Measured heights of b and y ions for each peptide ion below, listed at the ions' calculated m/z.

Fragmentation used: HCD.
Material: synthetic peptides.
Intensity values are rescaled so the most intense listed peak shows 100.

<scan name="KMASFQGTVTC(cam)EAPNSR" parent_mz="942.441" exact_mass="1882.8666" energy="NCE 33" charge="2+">
<ions>
  <p mz="175.119" intensity="9" label="y1"/>
  <p mz="260.143" intensity="9" label="b2"/>
  <p mz="262.151" intensity="5" label="y2"/>
  <p mz="331.180" intensity="16" label="b3"/>
  <p mz="376.194" intensity="3" label="y3"/>
  <p mz="418.212" intensity="9" label="b4"/>
  <p mz="473.247" intensity="51" label="y4"/>
  <p mz="544.284" intensity="50" label="y5"/>
  <p mz="565.280" intensity="18" label="b5"/>
  <p mz="660.304" intensity="2" label="y12++"/>
  <p mz="673.326" intensity="13" label="y6"/>
  <p mz="693.339" intensity="16" label="b6"/>
  <p mz="733.838" intensity="2" label="y13++"/>
  <p mz="750.360" intensity="3" label="b7"/>
  <p mz="812.873" intensity="1" label="y15++"/>
  <p mz="833.357" intensity="27" label="y7"/>
  <p mz="851.408" intensity="7" label="b8"/>
  <p mz="934.405" intensity="77" label="y8"/>
  <p mz="950.476" intensity="9" label="b9"/>
  <p mz="1033.473" intensity="31" label="y9"/>
  <p mz="1051.524" intensity="3" label="b10"/>
  <p mz="1134.521" intensity="23" label="y10"/>
  <p mz="1191.542" intensity="100" label="y11"/>
  <p mz="1211.555" intensity="1" label="b11"/>
  <p mz="1319.601" intensity="52" label="y12"/>
  <p mz="1340.597" intensity="8" label="b12"/>
  <p mz="1411.634" intensity="9" label="b13"/>
  <p mz="1466.669" intensity="28" label="y13"/>
  <p mz="1553.701" intensity="33" label="y14"/>
  <p mz="1624.738" intensity="31" label="y15"/>
  <p mz="1755.779" intensity="12" label="y16"/>
</ions>
</scan>

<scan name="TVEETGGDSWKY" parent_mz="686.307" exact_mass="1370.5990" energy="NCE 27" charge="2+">
<ions>
  <p mz="182.081" intensity="11" label="y1"/>
  <p mz="201.123" intensity="93" label="b2"/>
  <p mz="310.176" intensity="31" label="y2"/>
  <p mz="330.166" intensity="23" label="b3"/>
  <p mz="457.206" intensity="6" label="y8++"/>
  <p mz="459.209" intensity="11" label="b4"/>
  <p mz="496.255" intensity="9" label="y3"/>
  <p mz="560.256" intensity="4" label="b5"/>
  <p mz="583.287" intensity="15" label="y4"/>
  <p mz="617.278" intensity="1" label="b6"/>
  <p mz="635.783" intensity="2" label="y11++"/>
  <p mz="698.314" intensity="4" label="y5"/>
  <p mz="755.336" intensity="10" label="y6"/>
  <p mz="789.326" intensity="1" label="b8"/>
  <p mz="812.357" intensity="37" label="y7"/>
  <p mz="876.358" intensity="2" label="b9"/>
  <p mz="913.405" intensity="42" label="y8"/>
  <p mz="1042.448" intensity="32" label="y9"/>
  <p mz="1062.438" intensity="2" label="b10"/>
  <p mz="1171.490" intensity="100" label="y10"/>
  <p mz="1270.559" intensity="2" label="y11"/>
</ions>
</scan>

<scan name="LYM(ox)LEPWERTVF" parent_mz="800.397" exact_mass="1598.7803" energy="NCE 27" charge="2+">
<ions>
  <p mz="166.086" intensity="3" label="y1"/>
  <p mz="265.155" intensity="2" label="y2"/>
  <p mz="277.155" intensity="8" label="b2"/>
  <p mz="424.190" intensity="33" label="b3"/>
  <p mz="522.303" intensity="6" label="y4"/>
  <p mz="537.274" intensity="9" label="b4"/>
  <p mz="617.800" intensity="2" label="b9++"/>
  <p mz="651.346" intensity="4" label="y5"/>
  <p mz="662.324" intensity="2" label="y10++"/>
  <p mz="666.317" intensity="17" label="b5"/>
  <p mz="668.324" intensity="11" label="b10++"/>
  <p mz="717.858" intensity="2" label="b11++"/>
  <p mz="743.855" intensity="1" label="y11++"/>
  <p mz="837.425" intensity="3" label="y6"/>
  <p mz="934.478" intensity="100" label="y7"/>
  <p mz="1063.521" intensity="19" label="y8"/>
  <p mz="1176.605" intensity="17" label="y9"/>
  <p mz="1323.640" intensity="7" label="y10"/>
  <p mz="1335.640" intensity="2" label="b10"/>
</ions>
</scan>